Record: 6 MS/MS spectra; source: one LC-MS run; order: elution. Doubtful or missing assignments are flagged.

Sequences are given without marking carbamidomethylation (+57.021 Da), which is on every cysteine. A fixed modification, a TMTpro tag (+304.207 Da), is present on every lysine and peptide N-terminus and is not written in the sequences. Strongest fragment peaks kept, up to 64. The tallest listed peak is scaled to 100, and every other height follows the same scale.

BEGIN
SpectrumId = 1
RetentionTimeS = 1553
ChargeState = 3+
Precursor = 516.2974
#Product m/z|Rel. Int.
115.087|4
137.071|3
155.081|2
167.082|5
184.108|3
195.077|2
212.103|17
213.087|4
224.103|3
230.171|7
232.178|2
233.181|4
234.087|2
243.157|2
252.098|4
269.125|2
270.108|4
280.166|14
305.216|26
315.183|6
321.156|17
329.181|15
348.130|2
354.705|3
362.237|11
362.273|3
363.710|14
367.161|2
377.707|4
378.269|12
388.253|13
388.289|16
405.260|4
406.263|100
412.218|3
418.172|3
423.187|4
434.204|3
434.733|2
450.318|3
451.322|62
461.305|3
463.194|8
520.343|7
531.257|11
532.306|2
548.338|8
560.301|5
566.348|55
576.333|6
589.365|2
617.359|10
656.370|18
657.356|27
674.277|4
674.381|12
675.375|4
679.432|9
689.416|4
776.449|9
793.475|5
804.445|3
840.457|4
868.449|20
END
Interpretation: TPN[Ammonia-loss]GPNIDK [35%] or TPNGPN[Ammonia-loss]IDK [10%]
Observed mass: 1545.870 Da
Interpreted peaks under the best match: int(GP) = 155.081 | int(PN[Ammonia-loss]-CO) = 167.082 | int(PN-CO) = 184.108 | int(PN[Ammonia-loss]) = 195.077 | int(PN) = 212.103 | int(PN[Ammonia-loss]G) = 252.098 | int(GPN) = 269.125 | tag ion = 305.216 | a1 = 378.269 | b1 = 406.263 | y1 = 451.322 | int(PN[Ammonia-loss]GPN) = 463.194 | y2-H2O = 548.338 | y2 = 566.348 | b4 = 657.356 | y3 = 679.432 | y4-NH3 = 776.449 | y4 = 793.475 | a6 = 840.457 | b6 = 868.449

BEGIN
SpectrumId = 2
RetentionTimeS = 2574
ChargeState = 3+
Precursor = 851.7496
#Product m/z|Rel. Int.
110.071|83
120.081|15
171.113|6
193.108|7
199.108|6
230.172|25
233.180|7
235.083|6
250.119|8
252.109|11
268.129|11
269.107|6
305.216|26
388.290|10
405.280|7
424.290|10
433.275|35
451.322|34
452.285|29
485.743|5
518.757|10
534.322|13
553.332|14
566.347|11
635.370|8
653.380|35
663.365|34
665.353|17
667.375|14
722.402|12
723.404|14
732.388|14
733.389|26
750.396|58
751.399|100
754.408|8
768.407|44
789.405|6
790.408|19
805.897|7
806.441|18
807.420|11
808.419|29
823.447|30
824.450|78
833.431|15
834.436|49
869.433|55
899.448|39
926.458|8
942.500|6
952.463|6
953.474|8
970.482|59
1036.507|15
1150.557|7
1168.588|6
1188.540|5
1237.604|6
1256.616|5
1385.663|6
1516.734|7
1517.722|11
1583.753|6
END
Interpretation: FTNSDTPTSFNHMDSDK via the M+1 peak [99%]
PTMs: only the fixed ones; Calculated mass: 2551.2146 Da; Bond coverage: 14 of 16; Observed mass: 2552.227 Da (M+1 peak)
Interpreted peaks: Imm-H = 110.071 | Imm-F = 120.081 | int(TP-CO) = 171.113 | int(TP) = 199.108 | int(NH) = 252.109 | int(HM) = 269.107 | tag ion = 305.216 | a1 = 424.290 | y1 = 451.322 | b1 = 452.285 | y6++ = 518.757 | b2 = 553.332 | y2 = 566.347 | y3-H2O = 635.370 | y3 = 653.380 | b3 = 667.375 | y4-H2O = 750.396 | y4-H2O isotope = 751.399 | b4 = 754.408 | y4 = 768.407 | b5 = 869.433 | y5 = 899.448 | b6-H2O = 952.463 | b6-H2O isotope = 953.474 | b6 = 970.482 | y6 = 1036.507 | y7 = 1150.557 | b8 = 1168.588 | b9-H2O = 1237.604 | b10-NH3 = 1385.663 | b11 = 1516.734

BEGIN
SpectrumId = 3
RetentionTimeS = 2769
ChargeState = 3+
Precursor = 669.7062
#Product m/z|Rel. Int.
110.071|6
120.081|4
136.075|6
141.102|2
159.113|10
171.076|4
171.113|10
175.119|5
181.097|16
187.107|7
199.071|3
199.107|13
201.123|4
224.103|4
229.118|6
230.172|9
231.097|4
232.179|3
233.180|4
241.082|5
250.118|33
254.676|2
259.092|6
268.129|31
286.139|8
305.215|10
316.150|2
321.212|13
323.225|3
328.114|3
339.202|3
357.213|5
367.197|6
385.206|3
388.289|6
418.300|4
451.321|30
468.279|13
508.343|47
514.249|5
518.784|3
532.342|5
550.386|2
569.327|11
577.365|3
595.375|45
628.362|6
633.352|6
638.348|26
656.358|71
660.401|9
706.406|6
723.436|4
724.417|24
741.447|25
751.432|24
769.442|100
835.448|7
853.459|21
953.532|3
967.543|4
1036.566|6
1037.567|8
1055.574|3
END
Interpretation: YTSIPTSVEESGK via the M+1 peak [99%]
PTMs: only the fixed ones; Calculated mass: 2005.0865 Da; Bond coverage: 10 of 12; Observed mass: 2006.097 Da (M+1 peak)
Interpreted peaks: Imm-Y = 136.075 | int(SV-CO) = 159.113 | int(PT-CO) = 171.113 | int(PT-H2O) = 181.097 | int(SV) = 187.107 | int(PT) = 199.107 | int(SI) = 201.123 | int(VE) = 229.118 | int(EE-CO) = 231.097 | int(EE-H2O) = 241.082 | y2++ = 254.676 | int(EE) = 259.092 | int(PTS-H2O) = 268.129 | int(PTS) = 286.139 | tag ion = 305.215 | int(SVE) = 316.150 | int(PTSV) = 385.206 | y1 = 451.321 | b1 = 468.279 | y2 = 508.343 | int(PTSVE) = 514.249 | b2 = 569.327 | y3-H2O = 577.365 | y3 = 595.375 | a3 = 628.362 | b3-H2O = 638.348 | b3 = 656.358 | y4-H2O = 706.406 | y4 = 724.417 | a4 = 741.447 | b4-H2O = 751.432 | b4 = 769.442 | y5-H2O = 835.448 | y5 = 853.459 | b6 = 967.543 | b7-H2O = 1036.566 | b7-H2O isotope = 1037.567

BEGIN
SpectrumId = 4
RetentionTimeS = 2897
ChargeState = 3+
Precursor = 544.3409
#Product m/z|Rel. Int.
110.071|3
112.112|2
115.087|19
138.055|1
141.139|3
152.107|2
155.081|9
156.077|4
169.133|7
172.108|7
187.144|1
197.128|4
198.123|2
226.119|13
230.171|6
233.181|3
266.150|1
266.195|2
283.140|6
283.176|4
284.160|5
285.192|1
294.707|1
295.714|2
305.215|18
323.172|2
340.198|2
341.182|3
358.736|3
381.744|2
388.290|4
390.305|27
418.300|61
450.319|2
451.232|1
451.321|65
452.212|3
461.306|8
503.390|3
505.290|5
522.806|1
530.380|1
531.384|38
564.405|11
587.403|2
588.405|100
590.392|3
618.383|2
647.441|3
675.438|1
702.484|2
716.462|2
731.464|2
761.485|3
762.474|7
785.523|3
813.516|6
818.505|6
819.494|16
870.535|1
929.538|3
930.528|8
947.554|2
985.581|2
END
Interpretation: ILGPQGNT[Dehydrated]IK [90%]
PTMs: dehydration on T8; Calculated mass: 1630.0063 Da; Bond coverage: 8 of 9; Observed mass: 1630.001 Da
Interpreted peaks: int(GP) = 155.081 | int(T[Dehydrated]I-CO) = 169.133 | int(T[Dehydrated]I) = 197.128 | int(PQ-CO) = 198.123 | int(PQ) = 226.119 | int(GPQ) = 283.140 | tag ion = 305.215 | a1 = 390.305 | b1 = 418.300 | y1 = 451.321 | a2 = 503.390 | b2 = 531.384 | y2 = 564.405 | b3 = 588.405 | y3 = 647.441 | y4 = 761.485 | a5 = 785.523 | b5 = 813.516 | y5 = 818.505 | b6 = 870.535 | y6-NH3 = 929.538

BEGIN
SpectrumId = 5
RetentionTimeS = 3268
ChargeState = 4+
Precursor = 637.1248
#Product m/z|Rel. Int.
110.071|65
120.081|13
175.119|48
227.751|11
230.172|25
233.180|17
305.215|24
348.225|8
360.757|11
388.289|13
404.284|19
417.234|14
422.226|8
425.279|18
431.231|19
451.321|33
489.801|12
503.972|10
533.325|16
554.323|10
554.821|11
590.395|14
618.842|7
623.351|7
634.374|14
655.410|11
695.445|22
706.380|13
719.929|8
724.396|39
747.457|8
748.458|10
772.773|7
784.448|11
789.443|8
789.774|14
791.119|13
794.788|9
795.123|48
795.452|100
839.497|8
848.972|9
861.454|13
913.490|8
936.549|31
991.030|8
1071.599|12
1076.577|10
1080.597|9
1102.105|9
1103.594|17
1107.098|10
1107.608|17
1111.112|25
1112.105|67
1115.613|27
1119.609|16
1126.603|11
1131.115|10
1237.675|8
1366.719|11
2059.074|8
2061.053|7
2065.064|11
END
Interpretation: VETLKEEEEELKR via the M+1 peak [99%]
PTMs: only the fixed ones; Calculated mass: 2543.4628 Da; Bond coverage: 10 of 12; Observed mass: 2544.470 Da (M+1 peak)
Interpreted peaks: y1 = 175.119 | tag ion = 305.215 | y3++ = 360.757 | b1 = 404.284 | y4++ = 425.279 | y5++ = 489.801 | b2 = 533.325 | y6++ = 554.323 | y6++ isotope = 554.821 | y7++ = 618.842 | b3 = 634.374 | b4 = 747.457 | b4 isotope = 748.458

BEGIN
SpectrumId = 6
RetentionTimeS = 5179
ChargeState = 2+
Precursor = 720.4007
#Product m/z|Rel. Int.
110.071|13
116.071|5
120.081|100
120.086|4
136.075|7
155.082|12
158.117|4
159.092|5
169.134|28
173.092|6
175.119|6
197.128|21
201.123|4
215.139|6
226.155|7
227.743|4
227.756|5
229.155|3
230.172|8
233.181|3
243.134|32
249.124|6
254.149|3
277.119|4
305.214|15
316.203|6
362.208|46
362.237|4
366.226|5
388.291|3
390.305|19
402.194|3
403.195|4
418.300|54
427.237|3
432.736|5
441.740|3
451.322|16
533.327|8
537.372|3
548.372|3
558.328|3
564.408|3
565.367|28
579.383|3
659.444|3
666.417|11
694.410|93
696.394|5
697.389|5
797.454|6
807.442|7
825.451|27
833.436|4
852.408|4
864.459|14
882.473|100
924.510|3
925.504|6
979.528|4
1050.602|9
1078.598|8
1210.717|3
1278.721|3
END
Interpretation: IFEMGPVFT[Dehydrated]L [90%]
PTMs: dehydration on T9; Calculated mass: 1438.7855 Da; Bond coverage: 8 of 9; Observed mass: 1438.787 Da
Interpreted peaks: Imm-F = 120.081 | int(GP) = 155.082 | y2-H2O = 197.128 | y2 = 215.139 | int(FE-CO) = 249.124 | int(GPV) = 254.149 | int(FE) = 277.119 | tag ion = 305.214 | y3 = 362.208 | a1 = 390.305 | b1 = 418.300 | int(PVFT[Dehydrated]) = 427.237 | a2 = 537.372 | y5 = 558.328 | b2 = 565.367 | a3 = 666.417 | b3 = 694.410 | a4 = 797.454 | b4-H2O = 807.442 | b4 = 825.451 | b5-H2O = 864.459 | b5 = 882.473 | b6 = 979.528 | a7 = 1050.602 | b7 = 1078.598

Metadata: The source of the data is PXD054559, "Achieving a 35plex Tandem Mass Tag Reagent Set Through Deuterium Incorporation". The sample under study is from Homo sapiens. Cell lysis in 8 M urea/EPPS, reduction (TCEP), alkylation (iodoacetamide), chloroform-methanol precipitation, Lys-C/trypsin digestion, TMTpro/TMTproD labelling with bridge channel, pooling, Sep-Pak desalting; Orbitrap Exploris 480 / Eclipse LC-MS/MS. Conditions of this sample: material: cells. Digestion: trypsin. The spectra were recorded with HCD fragmentation.